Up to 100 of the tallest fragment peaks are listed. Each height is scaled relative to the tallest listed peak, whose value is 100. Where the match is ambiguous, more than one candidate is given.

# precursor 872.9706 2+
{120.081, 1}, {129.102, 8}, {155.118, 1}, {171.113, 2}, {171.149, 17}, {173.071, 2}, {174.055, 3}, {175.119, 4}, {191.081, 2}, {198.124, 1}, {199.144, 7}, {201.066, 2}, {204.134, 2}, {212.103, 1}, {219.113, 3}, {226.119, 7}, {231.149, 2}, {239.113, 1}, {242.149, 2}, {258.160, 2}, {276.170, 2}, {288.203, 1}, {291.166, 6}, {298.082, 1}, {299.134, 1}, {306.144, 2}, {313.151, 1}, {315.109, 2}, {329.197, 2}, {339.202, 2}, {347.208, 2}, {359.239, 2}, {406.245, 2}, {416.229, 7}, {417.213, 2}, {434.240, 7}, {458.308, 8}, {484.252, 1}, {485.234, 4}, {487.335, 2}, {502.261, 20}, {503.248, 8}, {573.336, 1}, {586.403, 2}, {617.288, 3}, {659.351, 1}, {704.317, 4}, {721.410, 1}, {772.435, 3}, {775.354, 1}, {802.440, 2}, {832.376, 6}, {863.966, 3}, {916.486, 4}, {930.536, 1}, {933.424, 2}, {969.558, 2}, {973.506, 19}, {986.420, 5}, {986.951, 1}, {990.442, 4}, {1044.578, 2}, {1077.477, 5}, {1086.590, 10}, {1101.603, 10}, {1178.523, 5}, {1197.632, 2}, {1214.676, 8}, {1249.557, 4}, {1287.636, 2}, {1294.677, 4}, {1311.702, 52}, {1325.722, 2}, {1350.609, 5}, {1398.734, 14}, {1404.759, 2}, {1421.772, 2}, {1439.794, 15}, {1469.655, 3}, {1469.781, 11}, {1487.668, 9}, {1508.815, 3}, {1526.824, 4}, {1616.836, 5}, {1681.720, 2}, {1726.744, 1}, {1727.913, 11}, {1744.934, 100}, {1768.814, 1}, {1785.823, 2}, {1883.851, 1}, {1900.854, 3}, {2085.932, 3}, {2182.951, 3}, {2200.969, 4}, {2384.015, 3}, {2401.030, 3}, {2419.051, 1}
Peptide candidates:
1. KFASPQLGNTQDVALR (0.99)
Mods: none; Molecular formula: C76H125N23O24; Monoisotopic mass: 1743.9268 Da; Error: -0.1 ppm; Cleavages seen: 13 of 15; From protein: ABC uptake transporter, substrate-binding protein (NVIE_024150, A0A060HND3)
Fragment ions: 175.119 y1 +R, 288.203 y2 +L, 359.239 y3 +A, 458.308 y4 +V, 573.336 y5 +D, 802.440 y7 +TQ, 916.486 y8 +N, 973.506 y9 +G, 1086.590 y10 +L, 1311.702 y12 +PQ, 1398.734 y13 +S, 1469.781 y14 +A, 1616.836 y15 +F, 276.170 b2 +KF, 347.208 b3 +A, 434.240 b4 +S, 659.351 b6 +PQ, 772.435 b7 +L, 1287.636 b12, 1197.632 y11-NH3, 1294.677 y12-NH3, 258.160 b2-H2O, 329.197 b3-H2O, 416.229 b4-H2O, 417.213 b4-NH3, 406.245 a4, 863.966 prec-H2O++, 1744.934 prec, 306.144 internal FAS, 313.151 internal SPQ, 339.202 internal PQL, 120.081 imm(F)

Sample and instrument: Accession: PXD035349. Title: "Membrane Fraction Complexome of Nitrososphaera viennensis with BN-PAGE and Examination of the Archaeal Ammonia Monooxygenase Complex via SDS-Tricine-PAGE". Organism of origin: Nitrososphaera viennensis EN76. Sample details: strain: EN76; material: membrane fraction; medium: freshwater medium with ammonium chloride and pyruvate; setting: continuous bioreactor culture; extract: n-dodecyl-beta-D-maltoside solubilised membrane proteins, gel bands. Proteins were subjected to digestion with trypsin. The mass spectrometer was Q Exactive HF. These are deconvoluted peaks, so an ion of higher charge, the precursor included, can appear at its 1+ m/z.